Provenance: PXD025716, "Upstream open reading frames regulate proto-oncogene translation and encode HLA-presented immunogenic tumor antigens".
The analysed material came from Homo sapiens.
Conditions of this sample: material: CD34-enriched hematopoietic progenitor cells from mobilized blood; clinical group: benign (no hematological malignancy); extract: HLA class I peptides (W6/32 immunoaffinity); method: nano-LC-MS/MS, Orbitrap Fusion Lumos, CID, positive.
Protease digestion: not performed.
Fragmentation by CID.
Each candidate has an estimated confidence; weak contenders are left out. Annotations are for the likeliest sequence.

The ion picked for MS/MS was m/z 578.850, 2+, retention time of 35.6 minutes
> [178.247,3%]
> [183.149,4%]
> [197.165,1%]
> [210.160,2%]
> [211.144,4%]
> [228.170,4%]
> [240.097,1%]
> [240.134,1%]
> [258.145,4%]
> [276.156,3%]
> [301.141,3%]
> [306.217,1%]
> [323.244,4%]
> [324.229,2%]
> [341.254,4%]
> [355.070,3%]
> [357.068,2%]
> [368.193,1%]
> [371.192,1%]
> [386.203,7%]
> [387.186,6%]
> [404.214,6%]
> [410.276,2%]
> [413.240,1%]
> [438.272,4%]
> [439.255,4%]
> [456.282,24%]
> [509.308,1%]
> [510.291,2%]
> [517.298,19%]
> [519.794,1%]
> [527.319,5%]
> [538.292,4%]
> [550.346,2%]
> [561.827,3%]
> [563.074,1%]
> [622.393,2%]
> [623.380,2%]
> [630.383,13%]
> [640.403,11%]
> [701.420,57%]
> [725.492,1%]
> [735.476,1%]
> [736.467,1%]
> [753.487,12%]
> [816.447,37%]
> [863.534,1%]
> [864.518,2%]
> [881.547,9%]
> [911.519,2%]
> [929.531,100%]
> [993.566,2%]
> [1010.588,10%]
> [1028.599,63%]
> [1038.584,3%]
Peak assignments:
276.156,y2+ +EK
404.214,y3+ +Q
517.298,y4+ +I
630.383,y5+ +I
701.420,y6+ +A
816.447,y7+ +D
929.531,y8+ +L
1028.599,y9+ +V
228.170,b2+ +KV
341.254,b3+ +L
456.282,b4+ +D
527.319,b5+ +A
640.403,b6+ +I
753.487,b7+ +I
881.547,b8+ +Q
1010.588,b9+ +E
258.145,y2-H2O+
386.203,y3-H2O+
387.186,y3-NH3+
911.519,y8-H2O+
210.160,b2-H2O+
211.144,b2-NH3+
323.244,b3-H2O+
324.229,b3-NH3+
438.272,b4-H2O+
439.255,b4-NH3+
509.308,b5-H2O+
510.291,b5-NH3+
622.393,b6-H2O+
623.380,b6-NH3+
735.476,b7-H2O+
736.467,b7-NH3+
863.534,b8-H2O+
864.518,b8-NH3+
993.566,b9-NH3+
725.492,a7+
371.192,int IQE
413.240,int LDAI
Suggested sequence: KVLDAIIQEK (0.99)
Chemical formula: C52H93N13O16; Calculated mass: 1155.6863 Da; Share of listed intensity explained: 92%; Cleavages seen: 9 of 9; Source protein: Structural maintenance of chromosomes protein 4 (SMC4, Q9NTJ3); Position in protein: 598-607; Measured neutral mass: 1155.685 Da; Residues whose order the peaks leave open: none